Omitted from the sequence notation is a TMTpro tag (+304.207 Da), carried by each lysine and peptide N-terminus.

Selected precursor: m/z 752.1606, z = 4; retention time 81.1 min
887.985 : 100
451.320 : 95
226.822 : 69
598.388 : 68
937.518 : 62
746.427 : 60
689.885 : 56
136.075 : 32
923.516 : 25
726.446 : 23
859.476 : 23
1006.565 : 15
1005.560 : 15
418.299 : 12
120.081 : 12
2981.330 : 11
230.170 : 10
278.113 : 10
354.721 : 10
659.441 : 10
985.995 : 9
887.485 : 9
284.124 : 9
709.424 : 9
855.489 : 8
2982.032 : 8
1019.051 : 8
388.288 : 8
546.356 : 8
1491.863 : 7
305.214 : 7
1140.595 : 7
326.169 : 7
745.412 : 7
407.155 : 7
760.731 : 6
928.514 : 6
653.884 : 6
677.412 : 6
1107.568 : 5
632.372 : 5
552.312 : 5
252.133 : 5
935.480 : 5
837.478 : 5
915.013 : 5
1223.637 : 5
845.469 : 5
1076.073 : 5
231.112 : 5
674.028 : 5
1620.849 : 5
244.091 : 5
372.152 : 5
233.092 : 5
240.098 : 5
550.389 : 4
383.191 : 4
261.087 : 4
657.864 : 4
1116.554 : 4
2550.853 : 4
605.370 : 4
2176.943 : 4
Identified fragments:
y1 +K	451.32
y2 +F	598.39
y3 +Q	726.45
y4 +E	855.49
b1 +I	418.30
b2 +Q	546.36
b3 +L	659.44
b8++	632.37
b9++ +D	689.89
b10++ +L	746.43
b12++ +PE	859.48
b13++ +G	887.99
b14++ +V	937.52
b15++ +Y	1019.05
b16++ +N	1076.07
b17++ +E	1140.60
y3-NH3	709.42
y4-H2O	837.48
b14-H2O++	928.51
int(NE)	244.09
int(YN)	278.11
int(PEG)	284.12
int(DLP)	326.17
int(NEQ)	372.15
int(PEGV)	383.19
int(YNE)	407.16
imm. F	120.08
imm. Y	136.08
intact tag	305.21
Candidate sequences:
* IQLYVARDDLPEGVYNEQFK | confident
Mods: only the fixed ones
Formula: C125[13C]14H215N29[15N]4O40
Calculated mass: 3004.6155 Da
Mass error: -0.7 ppm
Matched intensity: 68%
Bonds covered: 14 of 19
Precursor neutral mass: 3004.613 Da
Residues whose order the peaks leave open: Y4-D8, P11-E12

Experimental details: Peptides were produced with trypsin as the protease. Instrument: Orbitrap Fusion Lumos.